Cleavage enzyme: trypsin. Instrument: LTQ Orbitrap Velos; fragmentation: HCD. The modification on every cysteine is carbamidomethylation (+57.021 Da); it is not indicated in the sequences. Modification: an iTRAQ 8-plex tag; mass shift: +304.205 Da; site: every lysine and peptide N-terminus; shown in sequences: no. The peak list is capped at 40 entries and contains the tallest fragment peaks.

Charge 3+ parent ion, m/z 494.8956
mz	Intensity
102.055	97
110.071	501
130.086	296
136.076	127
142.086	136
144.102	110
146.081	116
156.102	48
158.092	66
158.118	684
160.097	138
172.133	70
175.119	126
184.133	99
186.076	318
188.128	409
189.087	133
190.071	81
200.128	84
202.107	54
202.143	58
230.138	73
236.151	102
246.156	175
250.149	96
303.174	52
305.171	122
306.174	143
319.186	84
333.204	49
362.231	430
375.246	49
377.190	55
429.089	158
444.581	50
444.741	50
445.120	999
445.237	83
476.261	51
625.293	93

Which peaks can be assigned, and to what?
y(1) 175.119, y(2) 246.156, y(5) 625.293, b(1) 362.231, b(2)++ 250.149, y(1)-NH3 158.092, immonium E 102.055, immonium H 110.071, immonium Y 136.076

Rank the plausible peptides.
GHEDDSYEAR
Probability correct: 0.99

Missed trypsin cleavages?
Count: 0.

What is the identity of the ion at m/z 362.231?
For m/z 362.231, the assignment is b(1): the first residue (G), charge 1+.